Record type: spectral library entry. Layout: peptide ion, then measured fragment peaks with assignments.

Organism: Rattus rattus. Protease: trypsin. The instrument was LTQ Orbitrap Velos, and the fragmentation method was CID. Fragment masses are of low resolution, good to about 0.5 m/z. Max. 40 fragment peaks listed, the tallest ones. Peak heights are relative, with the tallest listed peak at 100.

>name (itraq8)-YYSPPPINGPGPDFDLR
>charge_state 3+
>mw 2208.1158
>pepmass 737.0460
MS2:
288.32 <39> "y2"
457.01 <12> "b5(2+)"
459.07 <74> "y8(2+)"
468.37 <20> "b1"
487.52 <29> "y9(2+)"
544.49 <28> "y10(2+)"
550.40 <11> "y4"
562.05 <15> "b7(2+)"
610.62 <12>
619.12 <12> "b8(2+)"
623.49 <11>
629.41 <16>
631.44 <31> "b2"
638.73 <10> "b9-H2O(2+)"
647.63 <100> "b9(2+)"
648.47 <11>
689.71 <22>
690.51 <14>
698.19 <12> "y13(2+)"
700.50 <81> "b3-H2O"
701.55 <25> "b3-H2O M+1"
746.76 <54> "y14(2+)"
762.52 <40> "y6"
763.55 <15> "y6 M+1"
819.55 <15> "y7"
906.06 <33>
916.57 <66> "y8"
917.58 <32> "y8 M+1"
952.83 <37> "b15-H2O(2+)"
973.65 <28> "y9"
974.57 <11> "y9 M+1"
1087.61 <16> "y10"
1088.60 <11> "y10 M+1"
1122.66 <25> "b7"
1123.68 <15> "b7 M+1"
1236.73 <12> "b8"
1275.68 <20>
1276.67 <15>
1293.74 <13> "b9"
1294.71 <11> "b9 M+1"
Est. probability: 0.99

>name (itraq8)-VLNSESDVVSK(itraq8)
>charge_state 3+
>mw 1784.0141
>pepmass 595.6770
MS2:
319.47 <4> "y3(2+)"
404.41 <13> "b1"
424.51 <3> "b5(2+)"
450.73 <4>
451.44 <41> "y1"
452.40 <7> "y1 M+1"
488.02 <6>
516.42 <6> "b7-H2O(2+)"
517.38 <8> "b2"
525.26 <24> "b7(2+)"
525.90 <11>
537.29 <8>
538.38 <100> "y2"
539.35 <16> "y2 M+1"
549.14 <5>
560.76 <12>
561.44 <6>
566.06 <7>
601.49 <3>
619.50 <4> "y3-H2O"
624.53 <57> "b9(2+)"
625.45 <4>
631.50 <6> "b3"
632.36 <3> "b3 M+1"
637.41 <62> "y3"
638.42 <13> "y3 M+1"
659.07 <5> "b10-H2O(2+)"
668.07 <29> "b10(2+)"
717.64 <4>
718.54 <3>
734.47 <4>
741.12 <10>
745.41 <5>
783.78 <3>
844.41 <3>
847.55 <4> "b5"
1049.58 <39> "b7"
1050.54 <16> "b7 M+1"
1148.62 <16> "b8"
1149.62 <8> "b8 M+1"
Est. probability: 0.99

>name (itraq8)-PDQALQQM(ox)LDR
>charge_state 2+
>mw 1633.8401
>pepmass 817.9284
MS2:
297.15 <1>
299.17 <3>
427.26 <2>
498.29 <2>
516.27 <2>
517.30 <15> "b2"
518.25 <2> "b2 M+1"
614.36 <2>
645.39 <3> "b3"
677.10 <2>
678.38 <2> "y5"
708.09 <2>
716.47 <2> "b4"
742.45 <3>
743.55 <2>
777.33 <5>
786.17 <100>
788.43 <2> "y6-H2O"
789.46 <2> "y6-NH3"
829.51 <2> "b5"
855.53 <3>
919.56 <4> "y7"
926.52 <2>
957.59 <2> "b6"
990.58 <2> "y8"
1037.66 <2>
1038.73 <3>
1054.63 <9>
1055.62 <5>
1101.59 <3> "y9-NH3"
1118.59 <12> "y9"
1119.59 <5> "y9 M+1"
1266.66 <15>
1267.63 <10>
1330.64 <16>
1331.61 <9>
1396.68 <3>
1397.73 <2>
1460.65 <3> "b10"
1461.77 <2> "b10 M+1"
Est. probability: 0.99